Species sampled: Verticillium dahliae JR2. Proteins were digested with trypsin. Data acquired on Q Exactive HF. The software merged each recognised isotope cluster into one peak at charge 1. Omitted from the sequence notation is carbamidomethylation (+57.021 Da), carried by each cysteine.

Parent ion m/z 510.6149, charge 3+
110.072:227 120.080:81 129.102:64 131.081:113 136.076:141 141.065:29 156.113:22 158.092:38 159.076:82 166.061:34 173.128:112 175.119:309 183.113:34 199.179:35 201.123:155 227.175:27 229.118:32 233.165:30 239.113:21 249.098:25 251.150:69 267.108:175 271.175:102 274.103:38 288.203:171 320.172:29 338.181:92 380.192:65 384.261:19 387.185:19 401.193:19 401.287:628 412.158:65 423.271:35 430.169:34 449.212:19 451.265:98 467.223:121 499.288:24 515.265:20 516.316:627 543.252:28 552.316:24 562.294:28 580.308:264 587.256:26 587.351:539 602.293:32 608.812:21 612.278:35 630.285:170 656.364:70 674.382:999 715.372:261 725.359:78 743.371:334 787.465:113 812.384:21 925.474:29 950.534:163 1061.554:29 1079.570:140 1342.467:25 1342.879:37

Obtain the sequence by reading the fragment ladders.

The 3+ precursor at m/z 510.6149 corresponds to a neutral mass of 1528.823 Da.

The y series goes from the C-terminus, and its starting value is water plus a proton (19.018):
y1 175.119: +156.101 = R
y2 288.203: +113.084 = L/I
y3 401.287: +113.084 = L/I
y4 516.316: +115.029 = D
y5 587.351: +71.035 = A
y6 674.382: +87.031 = S
y7 787.465: +113.083 = L/I
y8 950.534: +163.069 = Y
y9 1079.570: +129.036 = E
Subtracting the last y ion from MH+: 450.26 = a gap (residues unknown)

Starting from a proton (1.007), the b series reads from the N-terminus:
b2 201.123: +200.116 = a mass that would fit L/I + S, or T + V
b4 451.265: +250.142 = a mass that would fit H + L/I
b5 580.308: +129.043 = E
b6 743.371: +163.063 = Y

Sequence with mass gaps: [gap 200.116][gap 250.142]EYLSADLLR. Each L may be isoleucine.

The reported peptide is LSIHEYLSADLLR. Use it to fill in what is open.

The gap of 200.116 is LS, calculated 200.116.
The gap of 250.142 is IH, calculated 250.143.
The whole peptide comes to 1528.825 Da, against 1528.823 measured.

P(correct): 99%
Explained peaks: Imm-H = 110.072; internal SA-28 = 131.081; Imm-Y = 136.076; internal SA-18 = 141.065; y1-17 = 158.092; internal SA = 159.076; a2 = 173.128; y1 = 175.119; b2-18 = 183.113; internal LL-28 = 199.179; b2 = 201.123; internal LL = 227.175; internal DL = 229.118; internal HE-28 = 239.113; internal HE-18 = 249.098; internal IH = 251.150; internal HE = 267.108; y2-17 = 271.175; internal SAD = 274.103; y2 = 288.203; internal SIH-18 = 320.172; internal SIH = 338.181; internal IHE = 380.192; y3-17 = 384.261; internal LSAD = 387.185; y3 = 401.287; internal HEY-18 = 412.158; a4 = 423.271; internal HEY = 430.169; b4 = 451.265; internal SIHE = 467.223; y4-17 = 499.288; y4 = 516.316; internal IHEY = 543.252; a5 = 552.316; b5-18 = 562.294; b5 = 580.308; y5 = 587.351; y10^2 = 608.812; y6 = 674.382; a6 = 715.372; b6-18 = 725.359; b6 = 743.371; y7 = 787.465; b8-18 = 925.474; y8 = 950.534; y9-18 = 1061.554; y9 = 1079.570